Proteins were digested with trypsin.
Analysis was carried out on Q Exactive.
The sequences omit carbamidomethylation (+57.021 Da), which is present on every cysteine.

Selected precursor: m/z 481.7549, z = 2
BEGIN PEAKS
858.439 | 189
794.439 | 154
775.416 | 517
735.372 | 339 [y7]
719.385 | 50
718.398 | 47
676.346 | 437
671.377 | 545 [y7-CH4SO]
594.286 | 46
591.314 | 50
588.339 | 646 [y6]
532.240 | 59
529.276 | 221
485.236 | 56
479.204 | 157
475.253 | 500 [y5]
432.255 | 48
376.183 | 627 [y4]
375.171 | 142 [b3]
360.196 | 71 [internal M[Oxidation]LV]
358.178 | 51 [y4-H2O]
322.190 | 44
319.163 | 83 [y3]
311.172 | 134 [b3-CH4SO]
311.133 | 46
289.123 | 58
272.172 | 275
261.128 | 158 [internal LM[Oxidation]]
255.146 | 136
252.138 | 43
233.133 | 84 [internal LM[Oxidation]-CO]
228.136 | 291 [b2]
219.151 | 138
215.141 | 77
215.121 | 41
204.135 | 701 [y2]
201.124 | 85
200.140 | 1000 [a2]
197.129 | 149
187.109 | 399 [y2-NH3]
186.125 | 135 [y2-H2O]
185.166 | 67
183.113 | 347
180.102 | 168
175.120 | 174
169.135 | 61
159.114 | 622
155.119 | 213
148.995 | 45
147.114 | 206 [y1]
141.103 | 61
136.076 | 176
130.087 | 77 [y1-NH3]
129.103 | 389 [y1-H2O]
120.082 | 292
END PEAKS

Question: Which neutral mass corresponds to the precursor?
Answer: That works out to 961.495 Da: (m/z − 1.00728) × 2.

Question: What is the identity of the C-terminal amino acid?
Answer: K, lysine.

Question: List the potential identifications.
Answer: NLM[Oxidation]LVGDGK [very high, 99%]

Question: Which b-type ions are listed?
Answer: b2 and b3.